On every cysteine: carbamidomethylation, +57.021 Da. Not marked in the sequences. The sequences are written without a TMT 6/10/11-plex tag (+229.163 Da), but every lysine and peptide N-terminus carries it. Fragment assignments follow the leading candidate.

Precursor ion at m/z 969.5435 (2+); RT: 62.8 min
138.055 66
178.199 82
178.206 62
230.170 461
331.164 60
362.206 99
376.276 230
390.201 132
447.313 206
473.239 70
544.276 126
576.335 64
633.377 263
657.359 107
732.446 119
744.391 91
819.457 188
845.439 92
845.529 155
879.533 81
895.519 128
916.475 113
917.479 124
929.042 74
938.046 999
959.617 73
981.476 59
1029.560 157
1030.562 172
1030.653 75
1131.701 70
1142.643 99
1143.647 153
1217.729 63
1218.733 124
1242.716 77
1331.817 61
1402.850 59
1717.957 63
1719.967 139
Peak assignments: y1 376.276, y2 447.313, y4 633.377, y5 732.446, y6 845.529, y10 1217.729, b1 390.201, b2-CH4SO 473.239, b3-CH4SO 544.276, b4-CH4SO 657.359, b5-CH4SO 744.391, b6-CH4SO 845.439, b7-CH4SO 916.475, b8-CH4SO 1029.560, b9-CH4SO 1142.643, a1 362.206, whole tag 230.170, b7-CH4SO M+1 917.479, b8-CH4SO M+1 1030.562
Putative peptide: CM(+15.99)ALSTAILVGEAK
Est. probability: 0.99
Could also be: n/a
Modified residues: oxidation on M2
Molecular formula: C78[13C]8H150N18[15N]2O25S2
Explained intensity: 51%
Bond coverage: 7 of 13
Source protein: Methylmalonate-semialdehyde/malonate-semialdehyde dehydrogenase [acylating], mitochondrial (Aldh6a1, Q9EQ20)
Protein positions: 317-330
Protein's organism: Mus musculus
Precursor neutral mass: 1937.072 Da

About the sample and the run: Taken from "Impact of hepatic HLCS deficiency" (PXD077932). Material from Mus musculus was analysed. Recorded for this sample: run type: fraction series; material: liver; genotype: Hlcs floxed; time: 24 h fasted; tmt mix: eGFP-injected control and iCre-injected Hlcs liver knockout; fraction: 9. Proteins were subjected to digestion with trypsin. Fragmentation was carried out by HCD, with Orbitrap Fusion Lumos as the instrument.